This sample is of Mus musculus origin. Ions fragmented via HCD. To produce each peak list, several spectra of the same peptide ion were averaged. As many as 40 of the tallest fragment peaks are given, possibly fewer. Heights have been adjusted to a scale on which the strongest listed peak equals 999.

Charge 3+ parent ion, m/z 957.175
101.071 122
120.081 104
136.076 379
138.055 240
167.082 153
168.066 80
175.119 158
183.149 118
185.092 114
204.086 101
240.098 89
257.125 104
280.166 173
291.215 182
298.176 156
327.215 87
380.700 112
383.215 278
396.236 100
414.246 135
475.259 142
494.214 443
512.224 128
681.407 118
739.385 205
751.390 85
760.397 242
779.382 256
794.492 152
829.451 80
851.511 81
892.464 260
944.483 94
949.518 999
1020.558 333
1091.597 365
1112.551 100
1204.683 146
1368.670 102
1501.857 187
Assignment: (itraq4)-S(ph)LSPGLLGYQQPSLLAAPLGLADAHR [medium] / (itraq4)-SLS(ph)PGLLGYQQPSLLAAPLGLADAHR [very low]
Localization is not certain.
Protein: Nuclear factor of activated T-cells, cytoplasmic 2 (Nfatc2, Q60591)
Residues: 759-784
Taxon: Mus musculus
Peak assignments, assuming the first:
175.119,y1 +R
383.215,y3 +AH
739.385,y7
1020.558,y10 +APL
1091.597,y11 +A
1204.683,y12 +L
1501.857,y15 +PSL
512.224,b3 +(itraq4)-S(ph)LS
779.382,b6 +PGL
892.464,b7 +L
1112.551,b9 +GY
1368.670,b11 +QQ
327.215,b2-H3PO4
414.246,b3-H3PO4
494.214,b3-H2O
681.407,b6-H3PO4
794.492,b7-H3PO4
851.511,b8-H3PO4
751.390,a6
167.082,int(SP-H2O)
185.092,int(SP)
257.125,int(QQ)
280.166,int(LSP-H2O)
298.176,int(LSP)
101.071,immonium Q
136.076,immonium Y